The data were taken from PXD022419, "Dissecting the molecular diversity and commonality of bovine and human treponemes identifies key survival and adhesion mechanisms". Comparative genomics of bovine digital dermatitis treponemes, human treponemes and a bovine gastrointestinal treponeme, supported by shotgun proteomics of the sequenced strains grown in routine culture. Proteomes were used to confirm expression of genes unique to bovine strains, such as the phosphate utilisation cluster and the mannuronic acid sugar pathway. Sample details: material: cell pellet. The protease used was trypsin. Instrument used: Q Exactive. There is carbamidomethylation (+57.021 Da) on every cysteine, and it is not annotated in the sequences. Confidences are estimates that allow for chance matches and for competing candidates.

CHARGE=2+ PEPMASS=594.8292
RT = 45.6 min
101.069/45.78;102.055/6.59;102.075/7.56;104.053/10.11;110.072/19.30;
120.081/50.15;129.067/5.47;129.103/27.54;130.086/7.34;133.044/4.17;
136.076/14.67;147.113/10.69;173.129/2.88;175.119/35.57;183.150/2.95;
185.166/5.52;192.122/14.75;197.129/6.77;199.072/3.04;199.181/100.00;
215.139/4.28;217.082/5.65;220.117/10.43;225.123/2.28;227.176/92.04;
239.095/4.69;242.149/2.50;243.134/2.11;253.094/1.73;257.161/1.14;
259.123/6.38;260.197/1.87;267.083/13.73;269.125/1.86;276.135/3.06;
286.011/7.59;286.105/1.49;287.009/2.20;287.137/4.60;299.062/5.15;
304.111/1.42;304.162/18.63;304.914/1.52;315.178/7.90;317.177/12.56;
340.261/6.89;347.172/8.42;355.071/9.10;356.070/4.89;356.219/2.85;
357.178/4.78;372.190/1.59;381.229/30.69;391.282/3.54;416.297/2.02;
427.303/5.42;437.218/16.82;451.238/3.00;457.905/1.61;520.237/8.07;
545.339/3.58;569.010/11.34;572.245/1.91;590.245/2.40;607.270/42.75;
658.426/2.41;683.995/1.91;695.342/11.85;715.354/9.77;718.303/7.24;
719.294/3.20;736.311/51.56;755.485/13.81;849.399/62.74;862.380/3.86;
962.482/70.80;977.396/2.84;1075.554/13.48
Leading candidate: ILLLESSEER
Confidence: 99%
Mods: none
Formula: C51H89N13O19
Theoretical neutral mass: 1187.6398 Da
Bonds covered: 7 of 9
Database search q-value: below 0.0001
From protein: LD-carboxypeptidase (HMPREF9195_01464, A0AA87TET6)
Location: 248-257
Neutral mass: 1187.644 Da
Assignments:
102.055 E immonium
175.119 y1
199.072 internal ES-H2O
199.181 a2
215.139 internal LE-CO
217.082 internal ES
225.123 internal LE-H2O
227.176 b2
243.134 internal LE
287.137 y2-NH3
304.162 y2
340.261 b3
356.219 internal LLE
520.237 y4
590.245 y5-NH3
607.270 y5
718.303 y6-H2O
736.311 y6
849.399 y7
962.482 y8